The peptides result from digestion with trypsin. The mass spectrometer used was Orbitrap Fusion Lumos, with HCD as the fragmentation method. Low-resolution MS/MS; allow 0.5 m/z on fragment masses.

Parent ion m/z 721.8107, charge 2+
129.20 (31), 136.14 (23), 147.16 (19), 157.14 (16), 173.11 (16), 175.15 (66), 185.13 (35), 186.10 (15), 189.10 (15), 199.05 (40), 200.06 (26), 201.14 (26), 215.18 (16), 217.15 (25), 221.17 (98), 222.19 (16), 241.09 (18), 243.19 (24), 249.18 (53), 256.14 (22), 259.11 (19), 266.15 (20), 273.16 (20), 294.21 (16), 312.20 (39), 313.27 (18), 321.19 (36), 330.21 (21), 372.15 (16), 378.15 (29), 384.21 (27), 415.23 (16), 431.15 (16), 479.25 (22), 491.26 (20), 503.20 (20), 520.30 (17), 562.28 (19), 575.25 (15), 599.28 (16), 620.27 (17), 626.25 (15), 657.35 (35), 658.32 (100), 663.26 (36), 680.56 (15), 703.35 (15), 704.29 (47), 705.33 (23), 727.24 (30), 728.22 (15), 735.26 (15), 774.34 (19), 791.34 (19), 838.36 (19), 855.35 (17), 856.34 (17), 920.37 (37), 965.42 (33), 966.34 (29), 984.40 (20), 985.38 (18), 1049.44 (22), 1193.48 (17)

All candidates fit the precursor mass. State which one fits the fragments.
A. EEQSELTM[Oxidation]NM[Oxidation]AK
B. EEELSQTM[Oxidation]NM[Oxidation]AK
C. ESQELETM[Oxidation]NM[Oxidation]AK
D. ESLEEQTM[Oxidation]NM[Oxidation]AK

It's D: ESLEEQTM[Oxidation]NM[Oxidation]AK.

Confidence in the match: 99%
Assignments: 147.16 is y1, 479.25 is y4, 626.25 is y5, 727.24 is y6, 855.35 is y7, 984.40 is y8, 657.35 is y11++, 217.15 is b2, 330.21 is b3, 129.20 is y1-H2O, 201.14 is y2-NH3, 838.36 is y7-NH3, 199.05 is b2-H2O, 312.20 is b3-H2O, 189.10 is a2, 431.15 is a4, 728.22 is y6 13C